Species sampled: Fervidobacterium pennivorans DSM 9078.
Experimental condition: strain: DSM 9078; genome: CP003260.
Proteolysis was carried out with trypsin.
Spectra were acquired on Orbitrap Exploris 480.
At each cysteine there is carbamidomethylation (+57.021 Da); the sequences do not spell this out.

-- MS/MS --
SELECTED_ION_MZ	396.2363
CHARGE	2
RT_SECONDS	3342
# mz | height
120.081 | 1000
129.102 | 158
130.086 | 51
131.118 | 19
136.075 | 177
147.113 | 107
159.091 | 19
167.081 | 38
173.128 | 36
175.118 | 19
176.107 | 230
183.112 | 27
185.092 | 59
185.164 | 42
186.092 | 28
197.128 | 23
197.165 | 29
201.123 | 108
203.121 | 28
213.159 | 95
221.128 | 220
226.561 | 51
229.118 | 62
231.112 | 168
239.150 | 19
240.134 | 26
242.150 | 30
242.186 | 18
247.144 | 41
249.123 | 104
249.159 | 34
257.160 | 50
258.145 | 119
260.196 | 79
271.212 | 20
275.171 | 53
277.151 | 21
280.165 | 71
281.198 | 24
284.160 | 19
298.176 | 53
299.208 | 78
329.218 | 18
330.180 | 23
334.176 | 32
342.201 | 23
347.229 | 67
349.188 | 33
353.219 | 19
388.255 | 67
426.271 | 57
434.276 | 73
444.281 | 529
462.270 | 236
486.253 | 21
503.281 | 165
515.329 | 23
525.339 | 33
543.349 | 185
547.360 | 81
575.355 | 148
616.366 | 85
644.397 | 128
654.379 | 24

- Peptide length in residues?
  7 residues.

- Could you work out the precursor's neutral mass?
  790.458 Da, obtained as 2 × (m/z − 1.00728).

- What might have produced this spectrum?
  FTVPSLK, 0.99

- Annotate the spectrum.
  120.081 -> Imm-F; 129.102 -> y1-H2O; 130.086 -> y1-NH3; 147.113 -> y1; 167.081 -> internal PS-H2O; 173.128 -> internal TV-CO; 183.112 -> internal TV-H2O; 185.092 -> internal PS; 197.128 -> internal VP; 201.123 -> internal TV; 221.128 -> a2; 231.112 -> b2-H2O; 242.186 -> y2-H2O; 249.123 -> b2; 260.196 -> y2; 280.165 -> internal TVP-H2O; 284.160 -> internal VPS; 298.176 -> internal TVP; 329.218 -> y3-H2O; 330.180 -> b3-H2O; 347.229 -> y3; 426.271 -> y4-H2O; 444.281 -> y4; 525.339 -> y5-H2O; 543.349 -> y5; 644.397 -> y6

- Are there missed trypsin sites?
  Missed sites: 0.

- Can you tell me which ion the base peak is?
  At m/z 120.081: Imm-F, corresponding to the immonium ion of phenylalanine.

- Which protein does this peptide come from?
  DUF5723 domain-containing protein (Ferpe_1209, H9UCQ4), residues 189 to 195.